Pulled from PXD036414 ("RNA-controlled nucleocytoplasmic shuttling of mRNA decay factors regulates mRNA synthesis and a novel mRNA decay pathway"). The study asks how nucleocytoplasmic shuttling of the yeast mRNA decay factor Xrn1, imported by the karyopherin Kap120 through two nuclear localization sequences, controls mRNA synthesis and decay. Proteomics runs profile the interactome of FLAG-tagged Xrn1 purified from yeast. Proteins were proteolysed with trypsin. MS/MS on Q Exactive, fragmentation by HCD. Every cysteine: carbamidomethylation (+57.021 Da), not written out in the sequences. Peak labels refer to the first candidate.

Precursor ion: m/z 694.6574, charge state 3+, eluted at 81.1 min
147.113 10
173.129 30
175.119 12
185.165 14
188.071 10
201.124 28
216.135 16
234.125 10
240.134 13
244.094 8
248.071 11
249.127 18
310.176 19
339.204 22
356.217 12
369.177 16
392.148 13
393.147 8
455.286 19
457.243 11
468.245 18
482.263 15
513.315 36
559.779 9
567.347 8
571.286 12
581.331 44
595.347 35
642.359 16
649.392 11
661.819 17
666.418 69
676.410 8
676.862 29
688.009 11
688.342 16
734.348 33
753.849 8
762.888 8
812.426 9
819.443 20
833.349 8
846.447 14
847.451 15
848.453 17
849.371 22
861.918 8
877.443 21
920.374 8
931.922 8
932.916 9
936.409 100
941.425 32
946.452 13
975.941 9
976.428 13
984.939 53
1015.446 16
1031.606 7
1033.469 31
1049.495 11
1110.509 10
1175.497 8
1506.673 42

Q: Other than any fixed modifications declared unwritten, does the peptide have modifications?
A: Modifications to report: none.

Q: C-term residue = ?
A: Lysine (K)

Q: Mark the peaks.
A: y1 147.113, y2 310.176, y3 457.243, y4 571.286, y5 734.348, y6 849.371, y7 936.409, y8 1049.495, y13 1506.673, y13²⁺ 753.849, y16²⁺ 941.425, y17²⁺ 984.939, b2 201.124, b10 1033.469, y16-NH3²⁺ 932.916, y17-H2O²⁺ 975.941, y17-NH3²⁺ 976.428, b10-H2O 1015.446, a2 173.129, SK internal 216.135, SC internal 248.071

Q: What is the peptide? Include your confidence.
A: ISCSKPTGDSLSDYNFYK
Match confidence: near certain

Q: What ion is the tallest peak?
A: That's y7 at m/z 936.409, in other words the last 7 residues (SDYNFYK), charge 1+.

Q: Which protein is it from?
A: U3 small nucleolar RNA-associated protein 22 (UTP22, P53254), residues 270 to 287.

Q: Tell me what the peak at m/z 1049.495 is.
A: What appears at m/z 1049.495 is y8, namely the last 8 residues (LSDYNFYK), charge 1+.